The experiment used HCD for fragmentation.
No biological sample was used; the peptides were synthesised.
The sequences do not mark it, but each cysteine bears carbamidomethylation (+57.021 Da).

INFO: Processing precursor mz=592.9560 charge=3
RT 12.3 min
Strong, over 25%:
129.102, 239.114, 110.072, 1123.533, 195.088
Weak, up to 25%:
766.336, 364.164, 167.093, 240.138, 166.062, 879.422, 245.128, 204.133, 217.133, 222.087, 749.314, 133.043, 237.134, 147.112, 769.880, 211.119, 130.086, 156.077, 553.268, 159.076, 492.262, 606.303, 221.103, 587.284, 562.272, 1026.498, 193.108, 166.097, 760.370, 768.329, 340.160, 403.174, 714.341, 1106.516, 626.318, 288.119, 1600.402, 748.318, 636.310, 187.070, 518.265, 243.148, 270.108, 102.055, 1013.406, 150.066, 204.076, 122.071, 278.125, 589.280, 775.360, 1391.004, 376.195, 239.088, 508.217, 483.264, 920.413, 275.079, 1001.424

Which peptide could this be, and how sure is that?
- THTGEKPFICNKCGK, probability 0.99

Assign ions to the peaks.
102.06 imm. E; 110.07 imm. H; 129.10 y1-H2O; 130.09 y1-NH3; 133.04 imm. C(cam); 147.11 y1; 159.08 int TG; 187.07 int GE; 204.13 y2; 211.12 a2; 217.13 int PF-CO; 221.10 b2-H2O; 239.11 b2; 245.13 int PF; 270.11 int TGE-H2O; 275.08 int CN; 288.12 int TGE; 340.16 b3; 364.16 y3; 376.20 b7²⁺; 403.17 int CNK; 492.26 y4; 508.22 b5-H2O; 562.27 y9²⁺; 587.28 p-NH3³⁺; 589.28 y5-NH3; 606.30 y5; 626.32 y10²⁺; 636.31 b6-H2O; 749.31 y6-NH3; 766.34 y6; 769.88 y13²⁺; 879.42 y7; 1026.50 y8; 1106.52 y9-NH3; 1123.53 y9

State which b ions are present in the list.
b2, b3 and b7.

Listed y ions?
y1, y2, y3, y4, y5, y6, y7, y8, y9, y10 and y13.

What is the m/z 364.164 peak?
m/z: 364.164 | Ion: y3 | Description: the last 3 residues (CGK), charge 1+